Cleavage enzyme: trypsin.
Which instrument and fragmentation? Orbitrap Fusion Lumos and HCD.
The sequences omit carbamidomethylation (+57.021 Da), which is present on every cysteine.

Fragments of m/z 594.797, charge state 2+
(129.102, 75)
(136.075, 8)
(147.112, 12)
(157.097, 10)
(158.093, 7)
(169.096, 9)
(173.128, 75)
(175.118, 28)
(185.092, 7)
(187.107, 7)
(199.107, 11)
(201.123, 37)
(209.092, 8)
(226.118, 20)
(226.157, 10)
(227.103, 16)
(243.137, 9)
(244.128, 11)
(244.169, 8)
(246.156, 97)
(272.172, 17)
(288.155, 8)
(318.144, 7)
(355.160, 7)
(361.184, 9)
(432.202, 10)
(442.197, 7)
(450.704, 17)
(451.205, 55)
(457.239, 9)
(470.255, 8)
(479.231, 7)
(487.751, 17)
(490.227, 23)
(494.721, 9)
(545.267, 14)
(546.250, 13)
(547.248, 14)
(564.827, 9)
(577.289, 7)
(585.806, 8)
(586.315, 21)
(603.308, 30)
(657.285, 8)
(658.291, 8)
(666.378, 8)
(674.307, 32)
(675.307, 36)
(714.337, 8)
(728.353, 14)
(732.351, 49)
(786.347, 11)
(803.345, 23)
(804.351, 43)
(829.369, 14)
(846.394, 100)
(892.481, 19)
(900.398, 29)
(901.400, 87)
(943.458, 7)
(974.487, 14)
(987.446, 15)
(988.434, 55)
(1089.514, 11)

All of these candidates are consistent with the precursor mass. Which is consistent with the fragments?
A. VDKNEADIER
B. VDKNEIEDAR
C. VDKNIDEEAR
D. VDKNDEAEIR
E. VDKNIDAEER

Choice B (VDKNEIEDAR). Matched b and y ion counts: 9 for A, 12 for B, 9 for C, 10 for D and 8 for E.

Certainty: very high, 99%
Peak assignments:
y1: 175.118
y2: 246.156
y3: 361.184
y4: 490.227
y5: 603.308
y6: 732.351
y7: 846.394
y8: 974.487
y8++: 487.751
y9: 1089.514
y9++: 545.267
b4: 457.239
y1-NH3: 158.093
y6-H2O: 714.337
y7-NH3: 829.369
y8-NH3++: 479.231
a2: 187.107